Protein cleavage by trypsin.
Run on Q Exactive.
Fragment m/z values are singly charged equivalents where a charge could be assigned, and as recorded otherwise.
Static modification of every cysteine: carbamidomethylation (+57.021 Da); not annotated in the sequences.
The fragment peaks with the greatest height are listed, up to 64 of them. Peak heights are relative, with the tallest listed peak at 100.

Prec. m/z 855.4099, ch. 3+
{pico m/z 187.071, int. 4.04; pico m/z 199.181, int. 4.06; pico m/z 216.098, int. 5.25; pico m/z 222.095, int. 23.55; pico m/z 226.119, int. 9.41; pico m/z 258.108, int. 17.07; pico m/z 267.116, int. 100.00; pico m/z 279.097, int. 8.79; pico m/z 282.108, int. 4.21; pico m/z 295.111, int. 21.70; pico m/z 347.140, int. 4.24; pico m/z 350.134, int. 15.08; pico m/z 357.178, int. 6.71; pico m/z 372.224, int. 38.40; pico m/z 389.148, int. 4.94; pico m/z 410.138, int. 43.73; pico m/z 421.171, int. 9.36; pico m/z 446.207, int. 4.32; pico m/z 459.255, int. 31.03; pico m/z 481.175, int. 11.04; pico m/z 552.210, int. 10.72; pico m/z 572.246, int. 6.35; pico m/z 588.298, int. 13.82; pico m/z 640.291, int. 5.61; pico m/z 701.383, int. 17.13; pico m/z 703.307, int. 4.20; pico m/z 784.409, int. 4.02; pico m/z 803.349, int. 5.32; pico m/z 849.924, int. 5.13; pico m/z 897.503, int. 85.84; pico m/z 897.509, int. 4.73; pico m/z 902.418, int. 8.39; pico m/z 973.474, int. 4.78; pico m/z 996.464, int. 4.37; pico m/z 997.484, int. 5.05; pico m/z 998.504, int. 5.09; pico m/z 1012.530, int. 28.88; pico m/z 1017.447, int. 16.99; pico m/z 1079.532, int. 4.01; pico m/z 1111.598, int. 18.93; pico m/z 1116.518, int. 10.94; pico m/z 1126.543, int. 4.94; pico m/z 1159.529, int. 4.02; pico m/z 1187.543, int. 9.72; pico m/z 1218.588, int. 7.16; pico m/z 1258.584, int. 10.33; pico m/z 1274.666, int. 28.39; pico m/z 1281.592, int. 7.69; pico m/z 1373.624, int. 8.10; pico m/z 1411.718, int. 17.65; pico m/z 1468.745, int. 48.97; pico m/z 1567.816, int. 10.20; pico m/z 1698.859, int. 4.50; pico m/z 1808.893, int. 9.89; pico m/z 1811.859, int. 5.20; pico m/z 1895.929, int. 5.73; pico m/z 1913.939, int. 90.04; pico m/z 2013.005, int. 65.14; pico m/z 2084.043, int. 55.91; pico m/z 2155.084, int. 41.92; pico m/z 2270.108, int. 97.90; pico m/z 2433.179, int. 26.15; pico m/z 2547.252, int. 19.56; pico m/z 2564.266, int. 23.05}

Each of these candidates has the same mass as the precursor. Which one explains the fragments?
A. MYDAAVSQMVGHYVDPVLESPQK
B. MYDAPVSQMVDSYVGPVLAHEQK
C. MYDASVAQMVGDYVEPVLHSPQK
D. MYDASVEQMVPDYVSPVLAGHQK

Option A. Matched b and y ions by option: 24 for A, 7 for B, 15 for C and 7 for D.

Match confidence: 0.99
Assignments: 267.116: a_2; 2270.108: y_21; 1913.939: y_17; 897.503: y_8; 2013.005: y_18; 2084.043: y_19; 1468.745: y_13; 410.138: b_3; 2155.084: y_20; 372.224: y_3; 459.255: y_4; 1012.530: y_9; 1274.666: y_11; 2433.179: y_22; 295.111: b_2; 1111.598: y_10; 1411.718: y_12; 701.383: y_6; 258.108: DAA internal; 350.134: YDA internal; 588.298: y_5; 481.175: b_4; 552.210: b_5; 1567.816: y_14; 1808.893: y_16-H2O; 226.119: PQ internal; 421.171: YDAA internal; 279.097: YD internal; 357.178: DAAV internal; 1895.929: y_17-H2O; 216.098: SQ internal; 849.924: y_15 2+; 1126.543: y_21-H2O 2+; 1698.859: y_15; 446.207: VSQM internal; 347.140: SQM internal; 187.071: DA internal; 784.409: y_14 2+